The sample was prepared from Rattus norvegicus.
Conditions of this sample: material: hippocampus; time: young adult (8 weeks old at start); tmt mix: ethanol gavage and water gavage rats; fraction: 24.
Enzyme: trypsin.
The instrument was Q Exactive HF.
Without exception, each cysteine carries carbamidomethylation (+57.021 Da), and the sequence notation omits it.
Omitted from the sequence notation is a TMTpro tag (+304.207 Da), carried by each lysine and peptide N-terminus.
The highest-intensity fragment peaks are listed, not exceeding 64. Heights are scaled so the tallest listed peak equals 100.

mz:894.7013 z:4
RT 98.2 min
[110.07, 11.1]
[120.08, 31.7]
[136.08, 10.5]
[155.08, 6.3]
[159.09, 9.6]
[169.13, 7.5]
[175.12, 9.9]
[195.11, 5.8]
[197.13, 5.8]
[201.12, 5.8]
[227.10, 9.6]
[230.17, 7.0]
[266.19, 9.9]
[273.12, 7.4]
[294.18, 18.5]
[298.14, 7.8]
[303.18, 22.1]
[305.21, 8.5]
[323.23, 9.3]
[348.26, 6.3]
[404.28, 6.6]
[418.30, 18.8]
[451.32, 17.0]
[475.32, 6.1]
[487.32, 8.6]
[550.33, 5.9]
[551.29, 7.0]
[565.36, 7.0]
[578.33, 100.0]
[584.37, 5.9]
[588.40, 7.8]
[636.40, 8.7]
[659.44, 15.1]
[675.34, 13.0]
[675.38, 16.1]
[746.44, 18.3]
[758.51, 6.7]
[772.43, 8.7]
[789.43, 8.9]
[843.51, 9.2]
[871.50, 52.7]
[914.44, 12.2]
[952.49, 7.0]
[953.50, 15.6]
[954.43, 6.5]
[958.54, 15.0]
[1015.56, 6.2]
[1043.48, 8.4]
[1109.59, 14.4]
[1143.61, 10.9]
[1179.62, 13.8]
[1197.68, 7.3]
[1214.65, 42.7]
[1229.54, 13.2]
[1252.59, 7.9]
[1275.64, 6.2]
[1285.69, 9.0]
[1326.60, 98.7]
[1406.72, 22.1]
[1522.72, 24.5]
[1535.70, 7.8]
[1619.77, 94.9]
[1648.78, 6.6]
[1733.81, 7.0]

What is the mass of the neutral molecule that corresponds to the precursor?
It comes to 3574.776 Da, via (m/z − 1.00728) × 4.

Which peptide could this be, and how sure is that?
LCPPVSGQAAMDIVVNPPVPGEESFEQFTR
Match confidence: firm, 99%
Also possible: none found

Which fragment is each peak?
578.33,b2
1326.60,y11
1619.77,y14
871.50,b5
1214.65,b9
120.08,F immonium
1522.72,y13
418.30,b1
294.18,int. PPV
675.38,b3
958.54,b6
1229.54,y10
914.44,y7
1143.61,b8
175.12,y1
843.51,a5
1285.69,b10
772.43,b4
305.21,cleaved tag
1043.48,y8
169.13,int. PV-CO
273.12,int. SGQ
551.29,y4
1733.81,y15
155.08,int. PG
1015.56,b7
550.33,a2
197.13,int. PV
195.11,int. PP

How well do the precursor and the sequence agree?
The m/z should be 894.7013 in theory, so the error is 0.0 ppm.